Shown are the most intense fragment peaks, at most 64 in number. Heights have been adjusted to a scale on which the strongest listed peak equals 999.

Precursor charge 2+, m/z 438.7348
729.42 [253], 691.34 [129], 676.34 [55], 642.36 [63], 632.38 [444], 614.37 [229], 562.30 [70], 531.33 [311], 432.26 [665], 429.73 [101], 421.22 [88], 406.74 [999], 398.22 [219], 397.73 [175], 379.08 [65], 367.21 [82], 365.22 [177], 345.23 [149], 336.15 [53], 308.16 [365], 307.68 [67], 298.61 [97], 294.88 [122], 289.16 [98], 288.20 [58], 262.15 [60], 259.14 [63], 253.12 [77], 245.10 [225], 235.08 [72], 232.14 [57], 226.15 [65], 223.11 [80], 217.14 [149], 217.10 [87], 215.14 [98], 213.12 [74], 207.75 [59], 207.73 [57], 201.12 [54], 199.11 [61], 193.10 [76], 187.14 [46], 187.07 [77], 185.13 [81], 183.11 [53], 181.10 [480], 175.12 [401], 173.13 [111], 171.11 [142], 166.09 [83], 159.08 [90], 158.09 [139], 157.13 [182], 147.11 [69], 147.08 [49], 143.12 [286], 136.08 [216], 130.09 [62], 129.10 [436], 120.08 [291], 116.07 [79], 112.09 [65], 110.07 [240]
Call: M[+15.9949]PTVSGLR
Match confidence: high, 99%
PTMs: oxidation on M1 | Elemental formula: C36H65N11O12S | Calculated mass: 875.4535 Da | Precursor mass error: +1.8 ppm | Intensity explained: 47% | Bond coverage: 7 of 7 | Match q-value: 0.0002 | Residues the ladder does not order: none
Peaks accounted for:
mz,ion
112.09,Imm-R-NH3
158.09,y1-NH3
175.12,y1
181.10,b2-CH4SO
217.10,a2
245.10,b2
288.20,y2
307.68,y6-H2O++
345.23,y3
365.22,y7++
406.74,parent-CH4SO++
429.73,parent-H2O++
432.26,y4
531.33,y5
614.37,y6-H2O
632.38,y6
729.42,y7

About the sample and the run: Protein digestion was performed with trypsin. Fragment spectra were generated by HCD and measured on Q Exactive.